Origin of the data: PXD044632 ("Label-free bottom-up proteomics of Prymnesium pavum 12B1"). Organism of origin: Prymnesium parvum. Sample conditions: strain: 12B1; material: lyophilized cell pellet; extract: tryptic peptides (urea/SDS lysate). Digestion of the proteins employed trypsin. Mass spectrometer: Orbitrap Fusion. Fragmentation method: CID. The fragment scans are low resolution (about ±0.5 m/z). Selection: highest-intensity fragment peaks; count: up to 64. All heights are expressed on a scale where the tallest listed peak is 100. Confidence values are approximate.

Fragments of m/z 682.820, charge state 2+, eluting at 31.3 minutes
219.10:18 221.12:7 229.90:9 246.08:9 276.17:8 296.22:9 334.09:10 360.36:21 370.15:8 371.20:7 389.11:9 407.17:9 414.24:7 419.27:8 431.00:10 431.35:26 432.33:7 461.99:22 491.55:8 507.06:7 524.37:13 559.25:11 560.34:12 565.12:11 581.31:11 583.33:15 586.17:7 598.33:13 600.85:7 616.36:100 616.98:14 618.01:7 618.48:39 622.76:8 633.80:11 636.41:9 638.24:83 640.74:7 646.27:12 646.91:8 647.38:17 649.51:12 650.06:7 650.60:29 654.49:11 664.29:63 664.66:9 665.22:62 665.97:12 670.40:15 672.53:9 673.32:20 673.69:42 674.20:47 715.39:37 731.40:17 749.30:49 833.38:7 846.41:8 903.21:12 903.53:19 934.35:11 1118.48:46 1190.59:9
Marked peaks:
| m/z | ion |
|---|---|
| 246.08 | y2 |
| 360.36 | y3 |
| 431.35 | y4 |
| 559.25 | y5 |
| 616.36 | y6 |
| 715.39 | y7 |
| 846.41 | y8 |
| 903.53 | y9 |
| 1118.48 | y11 |
| 334.09 | b3 |
| 461.99 | b4 |
| 650.06 | b6 |
| 749.30 | b7 |
| 934.35 | b9 |
| 1190.59 | b12 |
| 414.24 | y4-NH3 |
| 731.40 | b7-H2O |
| 219.10 | a2 |
| 674.20 | precursor-H2O^2+ |
| 432.33 | y4 M+1 |
Best candidate: M(+15.99)VSQGMVGQANAR
Estimated confidence: 99%
Modifications: oxidation on M1
Calculated monoisotopic mass: 1363.6337 Da
Share of listed intensity explained: 40%
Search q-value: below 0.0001
Protein: RuvB-like helicase (AB1Y20_021979, A0AB34JHG6)
Location: 104-116
Protein's organism: Prymnesium parvum
Residues the ladder does not order: M1-V2